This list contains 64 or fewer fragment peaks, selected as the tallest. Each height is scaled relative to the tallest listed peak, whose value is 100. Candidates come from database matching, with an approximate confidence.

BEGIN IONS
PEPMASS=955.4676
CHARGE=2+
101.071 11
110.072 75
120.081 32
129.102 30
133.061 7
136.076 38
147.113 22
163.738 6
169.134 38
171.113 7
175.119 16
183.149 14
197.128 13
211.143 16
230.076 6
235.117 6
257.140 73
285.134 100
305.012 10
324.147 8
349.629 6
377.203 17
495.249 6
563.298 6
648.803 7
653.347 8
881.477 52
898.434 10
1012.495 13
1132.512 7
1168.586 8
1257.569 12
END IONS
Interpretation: HFTQDLGVMLDYLTEK
Confidence in the match: fairly confident
Mods: none | Molecular formula: C86H132N20O27S | Monoisotopic mass: 1908.9292 Da | Explained intensity: 75% | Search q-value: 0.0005 | Neutral mass: 1908.921 Da
Fragment annotation: 101.071: imm Q | 110.072: imm H | 120.081: imm F | 129.102: y1-H2O | 136.076: imm Y | 147.113: y1 | 171.113: internal-LG | 257.140: a2 | 285.134: b2 | 377.203: y3 | 653.347: y5 | 881.477: y7 | 898.434: b8 | 1012.495: y8 | 1168.586: y10 | 1257.569: b11

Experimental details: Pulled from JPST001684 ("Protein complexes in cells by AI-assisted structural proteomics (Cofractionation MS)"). The analysed material came from Bacillus subtilis subsp. subtilis str. 168. Conditions of this sample: strain: 168. Proteolytic enzyme: trypsin. Measured on Q Exactive.